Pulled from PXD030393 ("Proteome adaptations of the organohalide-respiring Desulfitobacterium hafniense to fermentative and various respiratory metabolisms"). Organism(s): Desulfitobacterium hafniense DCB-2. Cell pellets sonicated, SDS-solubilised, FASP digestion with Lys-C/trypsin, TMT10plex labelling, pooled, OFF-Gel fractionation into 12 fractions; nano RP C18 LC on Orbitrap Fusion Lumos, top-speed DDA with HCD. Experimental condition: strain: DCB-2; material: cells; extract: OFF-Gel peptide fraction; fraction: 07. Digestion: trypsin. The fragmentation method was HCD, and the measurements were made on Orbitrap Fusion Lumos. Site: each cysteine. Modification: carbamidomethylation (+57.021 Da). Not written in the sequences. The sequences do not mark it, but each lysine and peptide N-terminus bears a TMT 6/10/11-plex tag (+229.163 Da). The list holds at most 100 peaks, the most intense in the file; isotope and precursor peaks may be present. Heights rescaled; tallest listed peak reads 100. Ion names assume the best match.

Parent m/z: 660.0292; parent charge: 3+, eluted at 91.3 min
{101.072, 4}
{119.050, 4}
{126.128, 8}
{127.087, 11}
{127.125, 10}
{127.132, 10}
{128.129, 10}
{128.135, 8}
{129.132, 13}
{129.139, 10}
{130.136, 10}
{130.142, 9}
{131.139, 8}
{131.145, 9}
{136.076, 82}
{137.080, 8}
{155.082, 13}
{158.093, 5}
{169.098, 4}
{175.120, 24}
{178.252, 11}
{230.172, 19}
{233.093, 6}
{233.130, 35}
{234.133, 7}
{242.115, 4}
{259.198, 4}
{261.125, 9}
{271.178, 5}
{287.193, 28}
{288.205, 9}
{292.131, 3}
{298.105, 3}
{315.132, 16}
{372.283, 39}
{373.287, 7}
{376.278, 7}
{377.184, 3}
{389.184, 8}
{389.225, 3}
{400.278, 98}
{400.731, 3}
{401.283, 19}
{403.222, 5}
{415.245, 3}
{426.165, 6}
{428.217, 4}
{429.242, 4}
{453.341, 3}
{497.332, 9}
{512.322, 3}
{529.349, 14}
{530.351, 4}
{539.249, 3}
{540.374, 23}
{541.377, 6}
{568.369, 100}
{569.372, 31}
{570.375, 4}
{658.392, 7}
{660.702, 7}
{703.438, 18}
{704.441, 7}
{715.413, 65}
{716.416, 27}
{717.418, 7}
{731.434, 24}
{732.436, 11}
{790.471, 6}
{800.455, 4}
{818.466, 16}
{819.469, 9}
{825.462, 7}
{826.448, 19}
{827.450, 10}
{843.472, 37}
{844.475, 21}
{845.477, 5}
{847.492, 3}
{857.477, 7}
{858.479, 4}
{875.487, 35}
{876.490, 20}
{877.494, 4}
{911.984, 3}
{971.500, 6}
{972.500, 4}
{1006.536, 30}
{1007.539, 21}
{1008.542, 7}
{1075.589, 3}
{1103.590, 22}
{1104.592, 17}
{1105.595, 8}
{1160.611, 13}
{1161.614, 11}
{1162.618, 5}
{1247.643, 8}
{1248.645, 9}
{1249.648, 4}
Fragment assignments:
- 101.072: Imm-Q
- 126.128: tag reporter
- 127.087: int GP-CO
- 127.125: tag reporter
- 127.132: tag reporter
- 128.129: tag reporter
- 128.135: tag reporter
- 129.132: tag reporter
- 129.139: tag reporter
- 130.136: tag reporter
- 130.142: tag reporter
- 131.139: tag reporter
- 131.145: tag reporter
- 136.076: Imm-Y
- 137.080: Imm-Y isotope
- 155.082: int GP
- 158.093: y1-NH3
- 169.098: int PA
- 175.120: y1
- 230.172: whole tag
- 233.130: int PY-CO
- 234.133: int PY-CO isotope
- 242.115: int SGP
- 259.198: a1
- 261.125: int PY
- 271.178: y2-NH3
- 287.193: b1
- 288.205: y2
- 292.131: int YQ
- 315.132: int QGE
- 372.283: a2
- 373.287: a2 isotope
- 389.184: int PYQ
- 400.278: b2
- 401.283: b2 isotope
- 428.217: int GEQL
- 497.332: b3
- 512.322: y4-NH3
- 529.349: y4
- 530.351: y4 isotope
- 540.374: a4
- 541.377: a4 isotope
- 568.369: b4
- 569.372: b4 isotope
- 570.375: b4 2nd isotope
- 658.392: y5
- 703.438: a5
- 704.441: a5 isotope
- 715.413: y6
- 716.416: y6 isotope
- 717.418: y6 2nd isotope
- 731.434: b5
- 732.436: b5 isotope
- 790.471: a6
- 800.455: b6-H2O
- 818.466: b6
- 819.469: b6 isotope
- 825.462: y7-H2O
- 826.448: y7-NH3
- 827.450: y7-NH3 isotope
- 843.472: y7
- 844.475: y7 isotope
- 845.477: y7 2nd isotope
- 847.492: a7
- 857.477: b7-H2O
- 858.479: b7-H2O isotope
- 875.487: b7
- 876.490: b7 isotope
- 877.494: b7 2nd isotope
- 1006.536: y8
- 1007.539: y8 isotope
- 1008.542: y8 2nd isotope
- 1103.590: y9
- 1104.592: y9 isotope
- 1105.595: y9 2nd isotope
- 1160.611: y10
- 1161.614: y10 isotope
- 1162.618: y10 2nd isotope
- 1247.643: y11
- 1248.645: y11 isotope
- 1249.648: y11 2nd isotope
Best match: GIPAYSGPYQGEQLLR
Conf.: 0.99
Alternative assignments: nothing close
Modifications: only the fixed ones; Molecular formula: C87[13C]4H141N22[15N]O26; Theoretical neutral mass: 1977.0523 Da; Matched intensity: 94%; Bond coverage: 14 of 15; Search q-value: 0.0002; Protein: DNA mismatch repair protein MutL (mutL, B8FWE6); Protein positions: 634-649; Observed mass: 1977.066 Da